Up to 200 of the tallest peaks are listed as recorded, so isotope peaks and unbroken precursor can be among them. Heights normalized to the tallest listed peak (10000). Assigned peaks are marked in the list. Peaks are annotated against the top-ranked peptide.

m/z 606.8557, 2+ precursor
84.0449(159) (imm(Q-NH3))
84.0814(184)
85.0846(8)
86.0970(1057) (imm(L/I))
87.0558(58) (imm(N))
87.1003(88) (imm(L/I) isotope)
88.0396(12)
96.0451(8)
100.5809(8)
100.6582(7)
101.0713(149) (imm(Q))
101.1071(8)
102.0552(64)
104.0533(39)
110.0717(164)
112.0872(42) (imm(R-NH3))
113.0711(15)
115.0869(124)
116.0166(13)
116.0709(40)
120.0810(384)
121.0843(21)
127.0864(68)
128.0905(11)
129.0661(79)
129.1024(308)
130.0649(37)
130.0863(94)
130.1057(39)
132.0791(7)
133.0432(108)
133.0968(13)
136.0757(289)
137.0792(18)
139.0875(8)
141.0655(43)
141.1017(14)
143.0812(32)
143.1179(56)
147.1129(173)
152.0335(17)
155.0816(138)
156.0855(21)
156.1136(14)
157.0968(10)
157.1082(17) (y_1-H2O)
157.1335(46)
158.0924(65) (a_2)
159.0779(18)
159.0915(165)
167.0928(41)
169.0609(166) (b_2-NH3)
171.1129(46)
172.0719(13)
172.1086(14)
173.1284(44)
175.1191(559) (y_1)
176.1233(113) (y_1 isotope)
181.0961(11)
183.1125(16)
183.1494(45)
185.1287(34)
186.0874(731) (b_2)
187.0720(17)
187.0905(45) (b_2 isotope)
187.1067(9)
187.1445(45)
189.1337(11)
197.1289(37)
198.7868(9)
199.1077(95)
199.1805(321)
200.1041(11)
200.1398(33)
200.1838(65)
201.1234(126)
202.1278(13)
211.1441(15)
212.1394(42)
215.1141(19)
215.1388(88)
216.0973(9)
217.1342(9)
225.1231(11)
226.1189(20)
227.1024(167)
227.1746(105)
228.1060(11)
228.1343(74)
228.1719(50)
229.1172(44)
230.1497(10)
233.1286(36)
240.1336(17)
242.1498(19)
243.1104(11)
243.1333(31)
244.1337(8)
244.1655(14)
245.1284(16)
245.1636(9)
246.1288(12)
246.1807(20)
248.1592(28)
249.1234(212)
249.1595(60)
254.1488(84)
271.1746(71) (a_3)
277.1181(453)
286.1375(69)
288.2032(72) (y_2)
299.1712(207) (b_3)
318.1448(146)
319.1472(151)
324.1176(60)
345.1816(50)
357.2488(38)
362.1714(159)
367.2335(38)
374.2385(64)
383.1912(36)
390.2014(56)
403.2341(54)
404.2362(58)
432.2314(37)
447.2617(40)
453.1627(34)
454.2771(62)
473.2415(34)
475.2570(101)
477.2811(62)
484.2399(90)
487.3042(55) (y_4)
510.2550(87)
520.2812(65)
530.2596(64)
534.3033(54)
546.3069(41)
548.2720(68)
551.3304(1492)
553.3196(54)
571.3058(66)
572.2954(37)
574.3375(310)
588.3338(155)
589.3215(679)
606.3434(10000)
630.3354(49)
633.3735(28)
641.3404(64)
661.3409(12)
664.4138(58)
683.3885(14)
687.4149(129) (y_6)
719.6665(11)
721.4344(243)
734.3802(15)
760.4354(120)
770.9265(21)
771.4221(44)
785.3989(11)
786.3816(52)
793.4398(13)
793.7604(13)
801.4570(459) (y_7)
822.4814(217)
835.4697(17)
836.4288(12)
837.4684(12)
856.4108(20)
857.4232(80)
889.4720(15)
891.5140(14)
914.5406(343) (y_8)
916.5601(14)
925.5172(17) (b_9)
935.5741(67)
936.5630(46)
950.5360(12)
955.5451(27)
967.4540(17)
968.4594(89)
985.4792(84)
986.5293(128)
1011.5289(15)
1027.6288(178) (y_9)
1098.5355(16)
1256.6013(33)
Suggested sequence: GQILNLSQALR
How sure: 99%
Mods: none
Precursor error: -1.5 ppm
Cleavages seen: 7 of 10
From protein: Phosphatidylinositol 4-kinase type 2 (NEMVEDRAFT_v1g123184, A7SM03)
Organism: Nematostella vectensis

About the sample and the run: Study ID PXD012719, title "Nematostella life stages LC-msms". In terms of species, the sample is from Nematostella vectensis. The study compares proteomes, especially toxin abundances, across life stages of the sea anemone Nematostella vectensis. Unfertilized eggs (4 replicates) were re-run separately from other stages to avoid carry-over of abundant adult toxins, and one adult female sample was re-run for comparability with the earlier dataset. The proteins were cleaved with trypsin. Instrument | Q Exactive. Fragment m/z values are singly charged equivalents where a charge could be assigned, and as recorded otherwise.